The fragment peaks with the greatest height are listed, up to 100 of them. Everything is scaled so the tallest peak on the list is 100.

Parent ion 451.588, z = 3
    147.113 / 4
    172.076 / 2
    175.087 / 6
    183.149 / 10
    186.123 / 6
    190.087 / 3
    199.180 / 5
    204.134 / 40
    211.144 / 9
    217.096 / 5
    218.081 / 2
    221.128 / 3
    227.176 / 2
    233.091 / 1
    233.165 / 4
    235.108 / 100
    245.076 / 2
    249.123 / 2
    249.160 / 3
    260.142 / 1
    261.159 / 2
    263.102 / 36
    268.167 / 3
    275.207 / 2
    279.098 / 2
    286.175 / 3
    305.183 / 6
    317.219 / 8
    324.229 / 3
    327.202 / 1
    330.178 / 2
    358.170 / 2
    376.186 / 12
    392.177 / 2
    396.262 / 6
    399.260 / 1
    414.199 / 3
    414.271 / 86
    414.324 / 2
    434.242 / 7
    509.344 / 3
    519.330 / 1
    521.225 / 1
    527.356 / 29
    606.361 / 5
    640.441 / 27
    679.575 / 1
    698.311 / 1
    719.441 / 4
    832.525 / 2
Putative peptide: LYDEIISLMKK - 90%
Mods: none; Molecular formula: C62H105N13O18S; Monoisotopic mass: 1351.7421 Da; Matched intensity: 5%; Cleavages seen: 7 of 10; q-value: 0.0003; Protein match: Lysosomal acid lipase/cholesteryl ester hydrolase (Lipa, Q9Z0M5); Measured neutral mass: 1351.742 Da; Order taken from the database: L1-D3, L8-M9
Peak labels: y5 606.361, y6 719.441, y1 147.113, a2 249.160, y2 275.207, b3 392.177, y7 832.525, b4 521.225, y4 519.330

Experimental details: Sample: Mus musculus. Protein digestion was performed with trypsin. For these measurements the instrument was Orbitrap Exploris 480 and fragmentation was done by HCD.